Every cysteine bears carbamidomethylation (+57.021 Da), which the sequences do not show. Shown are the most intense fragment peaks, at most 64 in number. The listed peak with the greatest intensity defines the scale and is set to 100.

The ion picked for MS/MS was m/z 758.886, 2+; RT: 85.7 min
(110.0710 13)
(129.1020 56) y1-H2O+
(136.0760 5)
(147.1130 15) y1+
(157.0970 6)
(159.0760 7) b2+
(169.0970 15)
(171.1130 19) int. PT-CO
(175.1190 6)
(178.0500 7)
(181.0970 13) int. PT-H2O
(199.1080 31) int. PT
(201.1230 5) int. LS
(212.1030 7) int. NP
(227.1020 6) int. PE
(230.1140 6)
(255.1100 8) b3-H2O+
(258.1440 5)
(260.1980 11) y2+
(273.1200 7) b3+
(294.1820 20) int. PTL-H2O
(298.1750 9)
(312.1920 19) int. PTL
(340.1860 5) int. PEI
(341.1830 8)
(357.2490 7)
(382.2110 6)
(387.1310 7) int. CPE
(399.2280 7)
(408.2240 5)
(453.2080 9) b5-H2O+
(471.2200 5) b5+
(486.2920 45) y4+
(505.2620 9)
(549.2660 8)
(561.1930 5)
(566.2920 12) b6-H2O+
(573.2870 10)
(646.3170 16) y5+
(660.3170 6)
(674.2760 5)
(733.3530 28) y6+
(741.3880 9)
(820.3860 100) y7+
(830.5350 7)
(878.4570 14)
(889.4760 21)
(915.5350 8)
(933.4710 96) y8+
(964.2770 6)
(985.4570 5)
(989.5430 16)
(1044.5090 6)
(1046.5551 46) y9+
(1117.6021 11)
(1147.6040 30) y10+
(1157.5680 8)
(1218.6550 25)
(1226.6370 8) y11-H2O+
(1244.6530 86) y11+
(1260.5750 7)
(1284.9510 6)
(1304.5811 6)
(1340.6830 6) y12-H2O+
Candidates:
1. ASNPTLLSSCPEIK (confidence 0.99)
Molecular formula: C64H109N17O23S; Calculated monoisotopic mass: 1515.7603 Da; Organism: Rattus norvegicus; Residues the ladder does not order: A1-S2, P11-E12

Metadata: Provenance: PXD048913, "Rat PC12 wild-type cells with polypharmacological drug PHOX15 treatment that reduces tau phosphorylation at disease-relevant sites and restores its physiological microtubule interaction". Organism: Rattus norvegicus. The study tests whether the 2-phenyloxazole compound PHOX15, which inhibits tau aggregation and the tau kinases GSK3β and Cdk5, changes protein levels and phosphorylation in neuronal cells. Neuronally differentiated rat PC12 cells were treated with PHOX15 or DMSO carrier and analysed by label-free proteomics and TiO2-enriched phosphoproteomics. Cleavage enzyme: trypsin. The instrument was Q Exactive.